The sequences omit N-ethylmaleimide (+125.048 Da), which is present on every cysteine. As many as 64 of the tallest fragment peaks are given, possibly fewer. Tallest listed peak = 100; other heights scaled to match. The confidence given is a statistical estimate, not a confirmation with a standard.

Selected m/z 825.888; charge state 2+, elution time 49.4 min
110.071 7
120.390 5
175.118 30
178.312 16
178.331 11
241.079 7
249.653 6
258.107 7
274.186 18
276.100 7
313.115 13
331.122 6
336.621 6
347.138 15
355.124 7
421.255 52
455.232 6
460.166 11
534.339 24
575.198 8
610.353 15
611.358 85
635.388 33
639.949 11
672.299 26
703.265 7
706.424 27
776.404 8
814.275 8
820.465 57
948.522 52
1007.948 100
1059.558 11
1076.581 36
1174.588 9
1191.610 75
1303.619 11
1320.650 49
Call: DSQEDQQNATLFVR
How sure: 0.99
Formula: C68H107N21O27 | Matched intensity: 61% | Bonds covered: 11 of 13 | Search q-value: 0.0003 | Measured neutral mass: 1649.761 Da | Order taken from the database: D1-Q3
Peak assignments:
m/z 175.118: y1
m/z 274.186: y2
m/z 421.255: y3
m/z 534.339: y4
m/z 635.388: y5
m/z 706.424: y6
m/z 820.465: y7
m/z 948.522: y8
m/z 1076.581: y9
m/z 1191.610: y10
m/z 1320.650: y11
m/z 331.122: b3
m/z 460.166: b4
m/z 575.198: b5
m/z 1059.558: y9-NH3
m/z 1174.588: y10-NH3
m/z 1303.619: y11-NH3
m/z 313.115: b3-H2O
m/z 814.275: b7-NH3
m/z 258.107: internal QE

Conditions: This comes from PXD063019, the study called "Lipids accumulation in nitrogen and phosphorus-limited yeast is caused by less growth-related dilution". The study covers Yarrowia lipolytica and Rhodotorula toruloides. Sample details: strain: IFO0880; material: cells; method: label-free data-dependent acquisition, Orbitrap Fusion Lumos. Proteins were proteolysed with trypsin. The fragments were produced by HCD.